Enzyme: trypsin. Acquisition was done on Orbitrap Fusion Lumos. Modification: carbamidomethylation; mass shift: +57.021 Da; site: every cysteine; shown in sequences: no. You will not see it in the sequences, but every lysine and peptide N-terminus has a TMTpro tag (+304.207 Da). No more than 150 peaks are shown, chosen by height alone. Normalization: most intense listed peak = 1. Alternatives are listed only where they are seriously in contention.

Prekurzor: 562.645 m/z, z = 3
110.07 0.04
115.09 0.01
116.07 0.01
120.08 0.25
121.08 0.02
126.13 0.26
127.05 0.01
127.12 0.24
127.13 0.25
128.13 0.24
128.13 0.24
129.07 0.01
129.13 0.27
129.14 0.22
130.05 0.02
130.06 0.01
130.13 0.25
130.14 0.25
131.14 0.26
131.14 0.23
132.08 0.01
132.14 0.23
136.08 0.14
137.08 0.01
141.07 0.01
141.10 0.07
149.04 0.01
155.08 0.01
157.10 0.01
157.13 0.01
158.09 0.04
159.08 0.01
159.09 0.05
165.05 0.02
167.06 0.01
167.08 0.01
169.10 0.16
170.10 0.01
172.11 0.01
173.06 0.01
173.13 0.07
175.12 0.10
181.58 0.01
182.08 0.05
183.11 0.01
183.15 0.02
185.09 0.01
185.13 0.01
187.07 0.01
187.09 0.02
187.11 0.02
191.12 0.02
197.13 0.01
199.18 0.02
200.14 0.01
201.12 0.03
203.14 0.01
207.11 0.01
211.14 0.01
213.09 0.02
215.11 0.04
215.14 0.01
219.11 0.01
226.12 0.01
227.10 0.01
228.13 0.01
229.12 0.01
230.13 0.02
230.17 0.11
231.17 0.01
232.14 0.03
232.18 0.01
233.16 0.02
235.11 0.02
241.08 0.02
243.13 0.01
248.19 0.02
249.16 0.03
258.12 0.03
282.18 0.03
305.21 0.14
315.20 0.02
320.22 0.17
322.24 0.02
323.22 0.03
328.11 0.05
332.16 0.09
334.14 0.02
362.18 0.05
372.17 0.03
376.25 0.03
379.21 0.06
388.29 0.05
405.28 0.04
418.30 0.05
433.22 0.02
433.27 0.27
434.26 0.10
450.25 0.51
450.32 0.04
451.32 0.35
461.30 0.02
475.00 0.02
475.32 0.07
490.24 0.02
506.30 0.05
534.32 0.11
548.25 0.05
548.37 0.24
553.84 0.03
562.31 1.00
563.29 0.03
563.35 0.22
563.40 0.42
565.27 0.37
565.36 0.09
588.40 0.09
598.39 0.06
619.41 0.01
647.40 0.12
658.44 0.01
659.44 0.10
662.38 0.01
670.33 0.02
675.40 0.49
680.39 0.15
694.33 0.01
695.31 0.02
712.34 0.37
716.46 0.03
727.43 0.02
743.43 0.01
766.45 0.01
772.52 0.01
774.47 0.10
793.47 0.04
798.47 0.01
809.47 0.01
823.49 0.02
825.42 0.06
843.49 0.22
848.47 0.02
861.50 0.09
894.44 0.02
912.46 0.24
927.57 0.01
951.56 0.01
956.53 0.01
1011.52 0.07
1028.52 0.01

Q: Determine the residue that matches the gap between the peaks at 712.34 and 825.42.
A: The residue mass of leucine or isoleucine (L/I) is 113.08, which matches the gap of 113.08.

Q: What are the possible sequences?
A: QEIVSLFN(+0.98)AFGR (confidence 99%)

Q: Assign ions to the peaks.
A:
immonium F: 120.08
immonium F M+1: 121.08
reporter: 126.13
reporter: 127.12
reporter: 127.13
reporter: 128.13
reporter: 128.13
reporter: 129.13
reporter: 129.14
reporter: 130.13
reporter: 130.14
reporter: 131.14
reporter: 131.14
reporter: 132.14
y1-NH3+: 158.09
internal-N(+0.98)A-CO: 159.08
internal-VS-H2O: 169.10
internal-VS-H2O M+1: 170.10
internal-SL-CO: 173.13
y1+: 175.12
internal-SL-H2O: 183.11
internal-N(+0.98)A: 187.07
internal-VS: 187.11
internal-AF-CO: 191.12
internal-SL: 201.12
y2-NH3+: 215.11
internal-EI-CO: 215.14
internal-AF: 219.11
y2+: 232.14
internal-EI: 243.13
intact tag: 305.21
internal-FN(+0.98)A: 334.14
y3-NH3+: 362.18
y3+: 379.21
a1+: 405.28
y4-NH3+: 433.22
b1+: 433.27
y4+: 450.25
a2+: 534.32
y5-NH3+: 548.25
y5+: 565.27
a3+: 647.40
b3+: 675.40
y6-NH3+: 695.31
y6+: 712.34
b4+: 774.47
y7+: 825.42
b5-H2O+: 843.49
b5+: 861.50
y8-H2O+: 894.44
y8+: 912.46
y9+: 1011.52

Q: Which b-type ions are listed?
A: b1, b3, b4 and b5.

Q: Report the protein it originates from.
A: ERO1-like protein alpha (Ero1a, Q8R180), residues 434 to 445.

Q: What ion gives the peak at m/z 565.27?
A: m/z 565.27 = y5+; the last 5 residues (NAFGR), charge 1+.